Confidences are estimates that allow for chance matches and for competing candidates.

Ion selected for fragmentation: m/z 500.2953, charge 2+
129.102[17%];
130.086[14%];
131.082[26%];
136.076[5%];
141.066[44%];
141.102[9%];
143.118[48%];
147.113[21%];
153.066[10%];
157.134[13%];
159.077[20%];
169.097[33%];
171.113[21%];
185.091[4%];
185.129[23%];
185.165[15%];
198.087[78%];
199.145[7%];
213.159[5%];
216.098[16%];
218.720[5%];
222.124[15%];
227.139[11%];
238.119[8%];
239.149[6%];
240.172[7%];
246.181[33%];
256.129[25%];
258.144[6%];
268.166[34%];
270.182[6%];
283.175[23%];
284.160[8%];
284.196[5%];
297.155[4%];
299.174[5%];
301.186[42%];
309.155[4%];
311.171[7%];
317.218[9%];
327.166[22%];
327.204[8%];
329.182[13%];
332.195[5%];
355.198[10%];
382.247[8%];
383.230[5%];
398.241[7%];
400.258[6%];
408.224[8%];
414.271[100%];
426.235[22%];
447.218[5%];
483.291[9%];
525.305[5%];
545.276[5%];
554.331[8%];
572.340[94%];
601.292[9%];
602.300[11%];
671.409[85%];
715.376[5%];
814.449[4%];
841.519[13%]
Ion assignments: y1-H2O (129.102), y1-NH3 (130.086), a2 (131.082), b2-H2O (141.066), internal-PA-CO (141.102), internal-GL-CO (143.118), y1 (147.113), b2 (159.077), internal-PA (169.097), internal-GL (171.113), internal-SP (185.091), internal-LV-CO (185.165), b3-H2O (198.087), internal-LV (213.159), b3 (216.098), internal-ASP-H2O (238.119), y2 (246.181), internal-ASP (256.129), internal-VAS (258.144), internal-PAV (268.166), internal-GLV (270.182), internal-LVA (284.196), a4 (301.186), b4-H2O (311.171), y3 (317.218), internal-ASPA (327.166), y7-H2O 2+ (327.204), b4 (329.182), internal-VASP (355.198), y4 (414.271), y5-H2O (483.291), y6-H2O (554.331), y6 (572.340), y7 (671.409), y9 (841.519)
First choice: GTGLVASPAVK
Match probability: 99%
Molecular formula: C44H78N12O14
Calculated monoisotopic mass: 998.5760 Da
Bond coverage: 8 of 10
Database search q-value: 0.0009
Organism: Aspergillus fumigatus
Precursor neutral mass: 998.576 Da
Order not shown by the fragments: G1-T2, A6-S7

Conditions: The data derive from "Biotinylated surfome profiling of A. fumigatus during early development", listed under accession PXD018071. The sample was sourced from Aspergillus fumigatus CEA10. Recorded for this sample: strain: CEA10; extract: SDS buffer extract. Digestion was done with trypsin. Instrument for these spectra: Q Exactive HF.